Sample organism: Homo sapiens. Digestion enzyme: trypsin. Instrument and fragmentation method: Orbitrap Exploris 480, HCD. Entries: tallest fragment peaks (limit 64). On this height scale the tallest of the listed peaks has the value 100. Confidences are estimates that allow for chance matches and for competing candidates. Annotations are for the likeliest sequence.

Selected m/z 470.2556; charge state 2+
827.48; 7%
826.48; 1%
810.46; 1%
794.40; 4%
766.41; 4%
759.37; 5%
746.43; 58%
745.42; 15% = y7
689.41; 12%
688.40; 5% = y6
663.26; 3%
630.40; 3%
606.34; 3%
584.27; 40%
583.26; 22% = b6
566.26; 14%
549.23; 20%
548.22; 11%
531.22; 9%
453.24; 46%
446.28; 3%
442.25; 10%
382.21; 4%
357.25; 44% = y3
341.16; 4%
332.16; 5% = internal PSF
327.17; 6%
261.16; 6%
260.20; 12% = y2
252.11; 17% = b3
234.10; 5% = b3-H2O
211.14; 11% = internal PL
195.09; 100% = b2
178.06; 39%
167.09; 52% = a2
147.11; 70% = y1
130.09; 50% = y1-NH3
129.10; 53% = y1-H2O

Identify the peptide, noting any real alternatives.
- GHGPSFPLK 0.99

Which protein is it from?
X-ray repair cross-complementing protein 5 (XRCC5, P13010), residues 187 to 195.

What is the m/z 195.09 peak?
m/z 195.09 is assigned as b2, that is, the first 2 residues (GH), charge 1+.

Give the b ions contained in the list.
b2, b3 and b6.

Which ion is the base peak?
It is b2 at m/z 195.09: the first 2 residues (GH), charge 1+.